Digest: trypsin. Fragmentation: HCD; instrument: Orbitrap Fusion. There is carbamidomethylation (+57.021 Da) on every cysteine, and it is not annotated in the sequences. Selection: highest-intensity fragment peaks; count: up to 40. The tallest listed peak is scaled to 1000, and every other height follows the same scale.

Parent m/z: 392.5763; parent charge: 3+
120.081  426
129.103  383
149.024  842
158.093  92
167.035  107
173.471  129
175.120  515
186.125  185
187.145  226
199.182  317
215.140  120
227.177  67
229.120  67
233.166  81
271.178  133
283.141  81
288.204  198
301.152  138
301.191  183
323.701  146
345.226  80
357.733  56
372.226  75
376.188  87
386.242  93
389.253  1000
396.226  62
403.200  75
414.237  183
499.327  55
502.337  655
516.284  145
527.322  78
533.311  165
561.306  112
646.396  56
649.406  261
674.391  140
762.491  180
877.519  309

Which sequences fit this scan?
IGKDLFITLR
Estimated confidence: firm
Next best: nothing close

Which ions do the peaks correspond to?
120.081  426 imm. F
129.103  383 ?
149.024  842 ?
158.093  92 y_1-NH3
167.035  107 ?
173.471  129 ?
175.120  515 y_1
186.125  185 y_3-H2O^2
187.145  226 internal IT-CO
199.182  317 ?
215.140  120 internal IT
227.177  67 ?
229.120  67 internal DL
233.166  81 ?
271.178  133 y_2-NH3
283.141  81 ?
288.204  198 y_2
301.152  138 internal GKD
301.191  183 ?
323.701  146 ?
345.226  80 ?
357.733  56 ?
372.226  75 y_3-NH3
376.188  87 internal DLF
386.242  93 a_4
389.253  1000 y_3
396.226  62 b_4-H2O
403.200  75 ?
414.237  183 b_4
499.327  55 a_5
502.337  655 y_4
516.284  145 ?
527.322  78 b_5
533.311  165 ?
561.306  112 ?
646.396  56 a_6
649.406  261 y_5
674.391  140 b_6
762.491  180 y_6
877.519  309 y_7

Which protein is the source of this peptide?
Phosphoenolpyruvate carboxylase (ppcA, Q1PXR4, Kuenenia stuttgartiensis), residues 78 to 87.

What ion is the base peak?
The ion y_3 accounts for m/z 389.253: the last 3 residues (TLR), charge 1+.

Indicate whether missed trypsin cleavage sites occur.
The sequence shows 1: after K3.